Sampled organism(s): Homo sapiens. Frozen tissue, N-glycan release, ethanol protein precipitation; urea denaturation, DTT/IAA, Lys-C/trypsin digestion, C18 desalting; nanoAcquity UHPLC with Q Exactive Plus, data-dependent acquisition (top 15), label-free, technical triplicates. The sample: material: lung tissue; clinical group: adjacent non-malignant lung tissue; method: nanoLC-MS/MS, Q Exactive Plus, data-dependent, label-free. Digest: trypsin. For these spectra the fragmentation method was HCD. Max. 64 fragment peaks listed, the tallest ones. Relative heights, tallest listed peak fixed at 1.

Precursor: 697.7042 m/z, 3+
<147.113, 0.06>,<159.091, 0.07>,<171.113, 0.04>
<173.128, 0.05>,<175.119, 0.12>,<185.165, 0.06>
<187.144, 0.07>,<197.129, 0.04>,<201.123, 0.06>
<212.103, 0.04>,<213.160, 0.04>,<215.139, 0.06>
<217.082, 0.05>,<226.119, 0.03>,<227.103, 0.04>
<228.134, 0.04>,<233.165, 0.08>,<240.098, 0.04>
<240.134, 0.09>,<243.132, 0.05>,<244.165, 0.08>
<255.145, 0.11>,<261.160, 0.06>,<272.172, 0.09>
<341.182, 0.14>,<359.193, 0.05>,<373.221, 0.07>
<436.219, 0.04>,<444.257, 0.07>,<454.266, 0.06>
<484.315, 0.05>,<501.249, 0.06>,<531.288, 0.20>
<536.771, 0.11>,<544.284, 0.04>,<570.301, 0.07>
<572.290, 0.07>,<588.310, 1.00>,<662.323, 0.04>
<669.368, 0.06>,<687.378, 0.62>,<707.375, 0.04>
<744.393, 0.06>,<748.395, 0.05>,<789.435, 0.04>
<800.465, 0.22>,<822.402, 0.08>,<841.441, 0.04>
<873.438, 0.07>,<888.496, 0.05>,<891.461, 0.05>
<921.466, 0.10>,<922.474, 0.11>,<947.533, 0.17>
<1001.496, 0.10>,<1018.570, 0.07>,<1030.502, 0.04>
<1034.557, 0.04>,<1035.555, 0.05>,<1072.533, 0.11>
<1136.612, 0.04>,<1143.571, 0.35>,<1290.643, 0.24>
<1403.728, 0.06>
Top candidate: KLLEMEEQAAFLVGSATPR isolated at M+1 (90%)
Modifications: none
Molecular formula: C92H152N24O29S
Monoisotopic mass: 2089.0878 Da
Intensity explained: 70%
Protein match: Amine oxidase [copper-containing] 3 (AOC3, Q16853)
Location: 567-585
Neutral mass: 2090.091 Da (M+1 peak)
Order not fixed by the main ion series: K1-E4, M5-E6
Peak identities: y6 at 588.31, y7 at 687.38, b10 at 1143.57, b11 at 1290.64, y8 at 800.47, y5 at 531.29, y9 at 947.53, y1 at 175.12, b9 at 1072.53, b9^2+ at 536.77, y2-NH3 at 255.15, b8 at 1001.50, y2 at 272.17, internal FL-CO at 233.17, y4 at 444.26, b7 at 873.44, y3 at 373.22, y6-H2O at 570.30, b10^2+ at 572.29, y10 at 1018.57, b6 at 744.39, internal FL at 261.16, b12 at 1403.73, internal LV-CO at 185.17, internal LE-CO at 215.14, b8^2+ at 501.25, y7-H2O at 669.37, b4 at 484.32, internal LE at 243.13, internal LV at 213.16